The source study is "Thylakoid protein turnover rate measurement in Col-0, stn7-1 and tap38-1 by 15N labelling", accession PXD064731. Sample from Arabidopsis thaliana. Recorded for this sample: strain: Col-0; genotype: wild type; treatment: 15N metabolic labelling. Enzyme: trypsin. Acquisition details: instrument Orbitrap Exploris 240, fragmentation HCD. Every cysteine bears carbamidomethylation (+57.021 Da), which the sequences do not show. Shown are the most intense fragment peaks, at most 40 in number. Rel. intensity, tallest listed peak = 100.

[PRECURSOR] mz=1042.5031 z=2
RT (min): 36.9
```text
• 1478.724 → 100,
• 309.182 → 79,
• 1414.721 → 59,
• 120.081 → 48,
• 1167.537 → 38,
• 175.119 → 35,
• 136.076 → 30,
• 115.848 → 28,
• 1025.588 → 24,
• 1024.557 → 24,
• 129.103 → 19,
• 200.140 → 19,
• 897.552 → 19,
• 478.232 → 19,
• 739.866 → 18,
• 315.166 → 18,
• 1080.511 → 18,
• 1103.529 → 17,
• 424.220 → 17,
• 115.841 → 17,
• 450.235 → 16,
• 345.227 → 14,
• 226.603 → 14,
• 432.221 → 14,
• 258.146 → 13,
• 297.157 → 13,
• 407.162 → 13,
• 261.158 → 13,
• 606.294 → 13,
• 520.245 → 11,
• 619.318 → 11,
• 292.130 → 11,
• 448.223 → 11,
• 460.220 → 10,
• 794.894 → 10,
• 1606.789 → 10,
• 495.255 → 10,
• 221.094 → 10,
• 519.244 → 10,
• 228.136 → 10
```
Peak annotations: {"136.076": "imm Y", "175.119": "y1", "221.094": "internal-GY", "228.136": "internal-AVG", "258.146": "b3", "292.130": "internal-YQ", "297.157": "b4-H2O", "315.166": "b4", "432.221": "y3", "448.223": "internal-VGYQ", "450.235": "a5", "460.220": "b5-H2O", "478.232": "b5", "606.294": "b6", "739.866": "y13 2+", "794.894": "y14-H2O 2+", "1080.511": "y9", "1167.537": "y10", "1414.721": "y13-CH4SO", "1478.724": "y13", "1606.789": "y14"}
Suggested sequence: SAVGYQPTLSTEM(ox)GTLQER, probable, 90%
Error: +1.2 ppm; Share of listed intensity explained: 54%; Bonds covered: 8 of 18; From protein: ATP synthase subunit beta, chloroplastic (atpB, P19366); Residues: 294-312; Taxon: Arabidopsis thaliana